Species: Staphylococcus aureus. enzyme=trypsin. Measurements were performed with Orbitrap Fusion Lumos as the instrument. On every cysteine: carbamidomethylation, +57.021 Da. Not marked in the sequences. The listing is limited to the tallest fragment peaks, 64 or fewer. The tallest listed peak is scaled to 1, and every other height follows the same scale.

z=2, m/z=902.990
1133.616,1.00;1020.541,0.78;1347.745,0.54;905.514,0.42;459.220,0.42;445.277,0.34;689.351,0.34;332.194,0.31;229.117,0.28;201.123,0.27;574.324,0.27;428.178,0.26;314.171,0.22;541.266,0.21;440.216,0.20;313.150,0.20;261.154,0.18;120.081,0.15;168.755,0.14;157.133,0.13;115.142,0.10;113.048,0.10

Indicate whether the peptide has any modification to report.
None to report.

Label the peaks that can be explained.
imm. F = 120.081; a2 = 201.123; b2 = 229.117; y2 = 261.154; int LAE = 314.171; y3 = 332.194; b4-H2O = 440.216; y4 = 445.277; b5-H2O = 541.266; y5 = 574.324; y8 = 905.514; y9 = 1020.541; y10 = 1133.616; y12 = 1347.745

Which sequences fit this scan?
{"IDTQTLLDFLAELANK": 0.99}

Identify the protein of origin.
DUF1722 domain-containing protein (CV021_12185, A0A2S6D3D8), residues 94 to 109; number of other genes with the same peptide: 12.

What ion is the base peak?
mz=1133.616; ion=y10; description=the last 10 residues (LDFLAELANK), charge 1+

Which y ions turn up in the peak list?
y2, y3, y4, y5, y8, y9, y10 and y12.

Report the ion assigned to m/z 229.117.
At m/z 229.117: b2, corresponding to the first 2 residues (ID), charge 1+.